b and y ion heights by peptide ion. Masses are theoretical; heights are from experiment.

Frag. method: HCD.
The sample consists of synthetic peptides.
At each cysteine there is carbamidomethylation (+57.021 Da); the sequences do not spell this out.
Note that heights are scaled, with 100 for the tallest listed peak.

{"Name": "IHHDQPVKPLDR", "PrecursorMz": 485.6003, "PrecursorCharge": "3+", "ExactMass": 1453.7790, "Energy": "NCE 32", "productMz": [175.119, 250.645, 251.150, 290.146, 314.692, 316.151, 364.677, 388.209, 403.230, 412.753, 414.212, 476.782, 500.283, 503.236, 534.296, 602.825, 628.378, 631.295, 671.355, 727.446, 728.347, 824.499, 827.416, 952.557, 955.511, 1067.584], "intensity": [31, 13, 42, 3, 5, 10, 9, 6, 7, 11, 1, 2, 100, 7, 8, 62, 32, 24, 5, 8, 2, 32, 6, 10, 1, 8], "ion": ["y(1)", "y(4)++", "b(2)", "y(2)", "y(5)++", "b(5)++", "b(6)++", "b(3)", "y(3)", "y(7)++", "b(7)++", "y(8)++", "y(4)", "b(4)", "y(9)++", "y(10)++", "y(5)", "b(5)", "y(11)++", "y(6)", "b(6)", "y(7)", "b(7)", "y(8)", "b(8)", "y(9)"]}

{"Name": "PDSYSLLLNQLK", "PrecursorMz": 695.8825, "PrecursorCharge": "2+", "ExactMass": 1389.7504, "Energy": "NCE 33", "productMz": [147.113, 213.087, 260.197, 300.119, 388.255, 463.182, 502.298, 550.214, 615.382, 663.298, 728.466, 776.383, 841.551, 889.467, 928.583, 1091.646, 1178.678, 1293.705], "intensity": [32, 100, 21, 88, 11, 10, 47, 6, 61, 12, 62, 15, 40, 10, 87, 27, 44, 33], "ion": ["y(1)", "b(2)", "y(2)", "b(3)", "y(3)", "b(4)", "y(4)", "b(5)", "y(5)", "b(6)", "y(6)", "b(7)", "y(7)", "b(8)", "y(8)", "y(9)", "y(10)", "y(11)"]}

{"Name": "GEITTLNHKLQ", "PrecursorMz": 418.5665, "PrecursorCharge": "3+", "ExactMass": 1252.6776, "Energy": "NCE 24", "productMz": [147.076, 187.071, 260.160, 263.161, 300.155, 320.182, 376.724, 388.255, 401.203, 427.248, 477.772, 525.314, 534.314, 639.357, 752.441, 853.489, 954.537], "intensity": [9, 37, 3, 1, 3, 3, 8, 3, 1, 26, 87, 14, 100, 8, 5, 7, 3], "ion": ["y(1)", "b(2)", "y(2)", "y(4)++", "b(3)", "y(5)++", "y(6)++", "y(3)", "b(4)", "y(7)++", "y(8)++", "y(4)", "y(9)++", "y(5)", "y(6)", "y(7)", "y(8)"]}

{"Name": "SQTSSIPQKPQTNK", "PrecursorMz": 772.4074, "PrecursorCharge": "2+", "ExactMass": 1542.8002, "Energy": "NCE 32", "productMz": [147.113, 216.098, 261.156, 317.146, 362.203, 404.178, 470.764, 490.262, 491.210, 527.306, 587.315, 604.294, 614.338, 664.862, 715.410, 843.468, 940.521, 1053.605, 1140.637, 1227.669, 1328.717], "intensity": [2, 28, 4, 11, 5, 1, 7, 1, 4, 1, 42, 3, 2, 5, 9, 3, 100, 6, 6, 8, 10], "ion": ["y(1)", "b(2)", "y(2)", "b(3)", "y(3)", "b(4)", "y(8)++", "y(4)", "b(5)", "y(9)++", "y(5)", "b(6)", "y(11)++", "y(12)++", "y(6)", "y(7)", "y(8)", "y(9)", "y(10)", "y(11)", "y(12)"]}

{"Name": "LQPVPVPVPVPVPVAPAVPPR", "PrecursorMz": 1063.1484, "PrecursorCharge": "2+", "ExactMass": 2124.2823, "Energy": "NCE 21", "productMz": [242.150, 339.203, 369.224, 438.271, 634.392, 636.383, 707.420, 746.456, 830.513, 844.517, 903.541, 942.577, 1006.606, 1026.635, 1099.662, 1222.756, 1295.783, 1489.914, 1491.905, 1688.026, 1757.072, 1884.147], "intensity": [20, 4, 17, 30, 28, 4, 1, 14, 16, 65, 7, 100, 2, 6, 9, 3, 26, 2, 45, 41, 7, 2], "ion": ["b(2)", "b(3)", "y(3)", "b(4)", "b(6)", "y(6)", "y(7)", "y(15)++", "b(8)", "y(17)++", "y(9)", "y(19)++", "y(20)++", "b(10)", "y(11)", "b(12)", "y(13)", "b(15)", "y(15)", "y(17)", "b(18)", "y(19)"]}

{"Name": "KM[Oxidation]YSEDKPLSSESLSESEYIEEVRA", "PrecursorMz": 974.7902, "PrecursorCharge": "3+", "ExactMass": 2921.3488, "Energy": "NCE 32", "productMz": [246.156, 276.138, 345.224, 439.201, 474.267, 498.229, 526.233, 554.771, 598.287, 603.310, 641.803, 655.276, 706.324, 716.394, 749.840, 770.303, 806.382, 849.898, 879.457, 898.398, 914.419, 957.935, 995.450, 1008.500, 1012.987, 1022.457, 1077.034, 1095.532, 1103.988, 1108.534, 1195.566, 1224.574, 1242.585, 1311.606, 1324.116, 1397.634, 1424.690, 1511.722], "intensity": [24, 31, 65, 17, 45, 7, 7, 7, 9, 75, 8, 13, 38, 74, 24, 36, 17, 9, 91, 27, 8, 5, 3, 49, 8, 10, 7, 100, 6, 7, 3, 46, 7, 87, 6, 3, 12, 11], "ion": ["y(2)", "b(2)", "y(3)", "b(3)", "y(4)", "b(8)++", "b(4)", "b(9)++", "b(10)++", "y(5)", "b(11)++", "b(5)", "b(12)++", "y(6)", "b(13)++", "b(6)", "b(14)++", "b(15)++", "y(7)", "b(7)", "b(16)++", "b(17)++", "b(8)", "y(8)", "y(18)++", "b(18)++", "y(19)++", "y(9)", "b(19)++", "b(9)", "b(10)", "y(10)", "y(22)++", "y(11)", "y(23)++", "y(24)++", "y(12)", "y(13)"]}

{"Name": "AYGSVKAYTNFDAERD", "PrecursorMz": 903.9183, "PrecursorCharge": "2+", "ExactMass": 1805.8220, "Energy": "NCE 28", "productMz": [292.129, 379.161, 478.230, 490.226, 665.307, 677.362, 714.841, 752.321, 786.868, 837.400, 840.425, 868.400, 967.412, 1130.475, 1201.512, 1317.611, 1329.607, 1572.729], "intensity": [15, 21, 17, 42, 38, 39, 20, 15, 47, 19, 27, 16, 45, 64, 100, 19, 55, 12], "ion": ["b(3)", "b(4)", "b(5)", "y(4)", "y(11)++", "b(7)", "y(12)++", "y(6)", "y(14)++", "b(15)++", "b(8)", "y(15)++", "y(8)", "y(9)", "y(10)", "b(12)", "y(11)", "y(14)"]}

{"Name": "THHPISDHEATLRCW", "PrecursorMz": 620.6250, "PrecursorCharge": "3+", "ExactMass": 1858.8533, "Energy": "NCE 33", "productMz": [205.097, 239.114, 293.658, 365.128, 376.173, 394.688, 463.217, 468.224, 473.226, 521.229, 527.739, 536.753, 563.257, 586.310, 594.267, 634.313, 637.783, 670.323, 673.342, 694.325, 735.361, 742.851, 788.369, 806.398, 811.381, 925.427, 935.440, 1072.499, 1187.526, 1274.558, 1387.642, 1484.695], "intensity": [2, 100, 1, 6, 46, 3, 9, 1, 1, 6, 8, 14, 3, 1, 3, 7, 15, 1, 1, 8, 18, 76, 9, 38, 30, 1, 22, 10, 2, 11, 5, 3], "ion": ["y(1)", "b(2)", "b(5)++", "y(2)", "b(3)", "b(7)++", "b(8)++", "y(7)++", "b(4)", "y(3)", "b(9)++", "y(8)++", "b(10)++", "b(5)", "y(9)++", "y(4)", "y(10)++", "b(12)++", "b(6)", "y(11)++", "y(5)", "y(12)++", "b(7)", "y(6)", "y(13)++", "b(8)", "y(7)", "y(8)", "y(9)", "y(10)", "y(11)", "y(12)"]}

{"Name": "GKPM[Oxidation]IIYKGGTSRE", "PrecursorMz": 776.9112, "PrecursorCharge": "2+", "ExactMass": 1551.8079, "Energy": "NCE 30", "productMz": [186.124, 283.176, 543.296, 549.263, 562.309, 606.284, 635.827, 656.380, 684.353, 703.385, 734.379, 748.401, 897.442, 1010.527, 1123.611, 1270.646, 1367.699], "intensity": [3, 1, 2, 2, 1, 14, 2, 3, 100, 3, 8, 2, 18, 11, 6, 2, 3], "ion": ["b(2)", "b(3)", "b(5)", "y(5)", "y(10)++", "y(6)", "y(11)++", "b(6)", "y(12)++", "b(13)++", "y(7)", "y(13)++", "y(8)", "y(9)", "y(10)", "y(11)", "y(12)"]}